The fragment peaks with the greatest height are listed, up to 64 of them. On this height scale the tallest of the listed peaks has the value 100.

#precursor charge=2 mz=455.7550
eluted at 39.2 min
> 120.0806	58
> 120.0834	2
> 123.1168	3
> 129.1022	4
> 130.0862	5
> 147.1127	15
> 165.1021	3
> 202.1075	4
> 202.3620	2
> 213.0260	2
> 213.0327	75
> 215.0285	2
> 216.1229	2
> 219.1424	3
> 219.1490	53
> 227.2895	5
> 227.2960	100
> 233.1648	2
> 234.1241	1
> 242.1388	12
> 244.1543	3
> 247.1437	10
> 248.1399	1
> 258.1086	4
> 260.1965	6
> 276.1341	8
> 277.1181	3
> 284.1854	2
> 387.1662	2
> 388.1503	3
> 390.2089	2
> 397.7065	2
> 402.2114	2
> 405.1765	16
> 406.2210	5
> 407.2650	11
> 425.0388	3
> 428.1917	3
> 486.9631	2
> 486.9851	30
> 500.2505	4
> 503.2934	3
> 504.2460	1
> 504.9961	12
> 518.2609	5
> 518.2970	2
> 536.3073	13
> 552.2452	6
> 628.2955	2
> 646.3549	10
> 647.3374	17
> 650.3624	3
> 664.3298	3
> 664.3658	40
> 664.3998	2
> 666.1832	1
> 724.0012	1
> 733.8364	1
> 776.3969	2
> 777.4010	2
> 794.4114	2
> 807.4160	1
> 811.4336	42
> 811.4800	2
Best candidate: VFQEFIK
Posterior probability: 99%
Mass error: -0.6 ppm; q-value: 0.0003; Taxon: Homo sapiens; Measured neutral mass: 909.495 Da
Peaks accounted for:
  147.11 y1
  260.20 y2
  407.27 y3
  536.31 y4
  664.37 y5
  811.43 y6
  406.22 y6^2
  247.14 b2
  504.25 b4
  129.10 y1-H2O
  130.09 y1-NH3
  518.30 y4-H2O
  646.35 y5-H2O
  647.34 y5-NH3
  794.41 y6-NH3
  397.71 y6-NH3^2
  219.15 a2
  248.14 internal-FQ-CO
  258.11 internal-QE
  276.13 internal-FQ
  277.12 internal-EF
  387.17 internal-FQE-H2O
  405.18 internal-FQE
  518.26 internal-QEFI
  552.25 internal-FQEF
  120.08 F immonium

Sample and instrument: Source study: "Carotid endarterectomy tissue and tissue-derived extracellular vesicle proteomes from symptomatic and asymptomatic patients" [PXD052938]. Sample from Homo sapiens. The digestion used trypsin. MS instrument: Orbitrap Exploris 480 | fragmentation: HCD.